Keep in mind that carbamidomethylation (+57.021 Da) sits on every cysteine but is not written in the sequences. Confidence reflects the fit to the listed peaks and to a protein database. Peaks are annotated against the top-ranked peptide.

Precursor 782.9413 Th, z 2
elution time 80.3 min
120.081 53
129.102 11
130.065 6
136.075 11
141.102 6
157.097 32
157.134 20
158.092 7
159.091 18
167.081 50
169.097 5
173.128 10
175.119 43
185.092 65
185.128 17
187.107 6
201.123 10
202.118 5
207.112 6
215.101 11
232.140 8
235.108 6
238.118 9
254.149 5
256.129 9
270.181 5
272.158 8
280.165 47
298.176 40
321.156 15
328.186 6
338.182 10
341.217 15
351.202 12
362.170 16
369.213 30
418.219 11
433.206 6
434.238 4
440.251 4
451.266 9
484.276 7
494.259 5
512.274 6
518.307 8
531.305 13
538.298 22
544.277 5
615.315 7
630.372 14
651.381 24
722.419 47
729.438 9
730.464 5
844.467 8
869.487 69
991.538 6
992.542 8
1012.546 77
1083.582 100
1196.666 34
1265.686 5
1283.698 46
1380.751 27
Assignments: 175.12 y1 | 338.18 y2 | 451.27 y3 | 538.30 y4 | 651.38 y5 | 722.42 y6 | 869.49 y7 | 1012.55 y8 | 1083.58 y9 | 1196.67 y10 | 1283.70 y11 | 1380.75 y12 | 185.13 b2 | 369.21 b4 | 158.09 y1-NH3 | 321.16 y2-NH3 | 434.24 y3-NH3 | 1265.69 y11-H2O | 351.20 b4-H2O | 157.13 a2 | 341.22 a4 | 141.10 AP-CO internal | 157.10 PS-CO internal | 167.08 PS-H2O internal | 169.10 AP internal | 173.13 SL-CO internal | 185.09 PS internal | 187.11 AE(me)-CO internal | 201.12 SL internal | 215.10 AE(me) internal | 238.12 APS-H2O internal | 254.15 SLA-H2O internal | 256.13 APS internal | 272.16 SLA internal | 280.17 PSL-H2O internal | 298.18 PSL internal | 328.19 LAE(me) internal | 362.17 AE(me)F internal | 433.21 AE(me)FA internal | 512.27 PSLAE(me) internal | 120.08 imm(F) | 136.08 imm(Y)
Top candidate: IAPSLAE(me)FALSLYR (prob. 90%)
Monoisotopic mass: 1563.8661 Da
Precursor mass error: +1.3 ppm
Cleavages seen: 12 of 13
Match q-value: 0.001

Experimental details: The protease used was trypsin. Instrument of acquisition: Q Exactive.